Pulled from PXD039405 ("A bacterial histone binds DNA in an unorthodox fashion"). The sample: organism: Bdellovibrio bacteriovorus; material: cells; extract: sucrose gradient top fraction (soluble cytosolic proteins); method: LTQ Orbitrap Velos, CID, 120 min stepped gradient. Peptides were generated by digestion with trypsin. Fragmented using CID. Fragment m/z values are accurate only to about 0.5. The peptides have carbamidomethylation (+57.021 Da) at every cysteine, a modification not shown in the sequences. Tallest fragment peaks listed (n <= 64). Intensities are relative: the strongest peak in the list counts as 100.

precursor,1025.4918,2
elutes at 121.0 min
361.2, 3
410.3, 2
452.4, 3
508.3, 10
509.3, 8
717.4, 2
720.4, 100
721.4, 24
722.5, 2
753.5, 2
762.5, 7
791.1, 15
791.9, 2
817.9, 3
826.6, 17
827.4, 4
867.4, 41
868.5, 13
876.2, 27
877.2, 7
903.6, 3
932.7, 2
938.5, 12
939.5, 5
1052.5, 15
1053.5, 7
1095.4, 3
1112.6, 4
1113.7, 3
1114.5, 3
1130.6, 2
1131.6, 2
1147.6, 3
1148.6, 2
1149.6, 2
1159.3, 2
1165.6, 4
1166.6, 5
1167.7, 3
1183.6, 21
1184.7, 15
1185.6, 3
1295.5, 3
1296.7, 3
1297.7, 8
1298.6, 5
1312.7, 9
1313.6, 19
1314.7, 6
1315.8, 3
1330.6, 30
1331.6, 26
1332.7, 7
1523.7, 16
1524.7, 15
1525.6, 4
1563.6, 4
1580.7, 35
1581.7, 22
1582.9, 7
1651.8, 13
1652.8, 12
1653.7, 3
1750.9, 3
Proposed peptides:
  TVVVAGPENMNAFPDFADR: confident, 99%
Modifications: none; Monoisotopic mass: 2048.9626 Da; Precursor error: +3.2 ppm; Backbone bonds with an ion: 11 of 18; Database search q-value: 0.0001; Protein's organism: Bdellovibrio bacteriovorus
Identified fragments: y3 361.2; y4 508.3; y6 720.4; y7 867.4; y8 938.5; y9 1052.5; y11 1297.7; y13 1523.7; y13²⁺ 762.5; y14 1580.7; y14²⁺ 791.1; y15 1651.8; y15²⁺ 826.6; y16 1750.9; y16²⁺ 876.2; b8 753.5; b11 1112.6; b13 1330.6; y14-NH3 1563.6; b5-H2O 452.4; b13-H2O 1312.7; b13-NH3 1313.6; y10 or b12 1183.6; y6+i 721.4; y7+i 868.5; y8+i 939.5; y9+i 1053.5; b11+i 1113.7; y11+i 1298.6; b13-NH3+i 1314.7; b13+i 1331.6; y14+i 1581.7; y15+i 1652.8